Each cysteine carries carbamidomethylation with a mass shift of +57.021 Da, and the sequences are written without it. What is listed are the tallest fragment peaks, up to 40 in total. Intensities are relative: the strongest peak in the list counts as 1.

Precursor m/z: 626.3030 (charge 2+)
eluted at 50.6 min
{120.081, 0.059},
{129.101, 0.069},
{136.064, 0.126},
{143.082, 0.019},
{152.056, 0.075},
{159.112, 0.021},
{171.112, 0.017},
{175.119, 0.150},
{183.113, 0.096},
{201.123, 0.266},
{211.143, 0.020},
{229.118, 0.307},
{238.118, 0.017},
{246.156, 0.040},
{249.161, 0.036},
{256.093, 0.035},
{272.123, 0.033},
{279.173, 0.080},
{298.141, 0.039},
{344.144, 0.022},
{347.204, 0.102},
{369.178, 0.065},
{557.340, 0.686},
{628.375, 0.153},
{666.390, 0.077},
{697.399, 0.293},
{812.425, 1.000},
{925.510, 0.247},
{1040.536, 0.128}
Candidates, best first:
- LDIDS(+79.97)APITAR [high]
Chemical formula: C50H87N14O21P
Error: +0.5 ppm
Share of listed intensity explained: 82%
Backbone bonds with an ion: 6 of 10
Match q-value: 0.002
Protein's organism: Mus musculus
Observed mass: 1250.591 Da
Identified fragments: 175.119 = y1; 246.156 = y2; 347.204 = y3; 557.340 = y5; 279.173 = y5++; 628.375 = y6; 229.118 = b2; 697.399 = y7-H3PO4; 812.425 = y8-H3PO4; 925.510 = y9-H3PO4; 1040.536 = y10-H3PO4; 201.123 = a2; 211.143 = int. PI; 344.144 = int. DID

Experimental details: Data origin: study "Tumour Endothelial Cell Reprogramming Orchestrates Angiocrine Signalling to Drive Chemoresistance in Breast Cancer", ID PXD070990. Derived from Mus musculus. Recorded for this sample: strain: MMTV-PyMT tumour-derived cancer cells; material: cultured tumour epithelial cells; time: 2 days; extract: phosphopeptides (TiO2 enrichment). The protease used was trypsin. Recorded on Q Exactive.